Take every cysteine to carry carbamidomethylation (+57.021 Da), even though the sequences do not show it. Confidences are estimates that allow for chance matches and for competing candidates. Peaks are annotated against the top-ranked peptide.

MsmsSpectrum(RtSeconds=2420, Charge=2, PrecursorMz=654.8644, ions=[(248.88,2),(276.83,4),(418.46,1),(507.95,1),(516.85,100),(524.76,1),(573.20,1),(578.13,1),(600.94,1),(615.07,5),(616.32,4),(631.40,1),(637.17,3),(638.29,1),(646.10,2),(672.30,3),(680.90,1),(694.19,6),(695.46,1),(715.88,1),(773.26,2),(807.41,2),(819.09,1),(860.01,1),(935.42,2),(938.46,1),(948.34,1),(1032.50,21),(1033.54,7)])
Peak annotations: 637.17 is y5, 694.19 is y6 +G, 807.41 is y7 +I, 1032.50 is y9 +PQ, 516.85 is y9^2+, 276.83 is b2 +YL, 615.07 is b5 +PQI, 672.30 is b6 +G, 638.29 is y5 isotope, 1033.54 is y9 isotope
Top candidate: YLPQIGFETLK
Chance of being right: 0.99
Cleavages seen: 4 of 10 | Neutral mass: 1307.714 Da | Order not shown by the fragments: Y1-L2, P3-Q4, F7-K11

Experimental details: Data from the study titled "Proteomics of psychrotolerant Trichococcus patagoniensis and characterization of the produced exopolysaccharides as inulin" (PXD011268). Species sampled: Trichococcus patagoniensis. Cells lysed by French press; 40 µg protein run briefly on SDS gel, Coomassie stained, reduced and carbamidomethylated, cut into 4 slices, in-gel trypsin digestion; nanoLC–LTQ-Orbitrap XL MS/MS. Sample conditions: strain: DSM 18806T; material: cells; treatment: growth at 30 °C; extract: French press lysate, in-gel tryptic digest; fraction: gel slice d. The protease here was trypsin. Fragmentation was done with CID. Fragment tolerance: 0.5 m/z.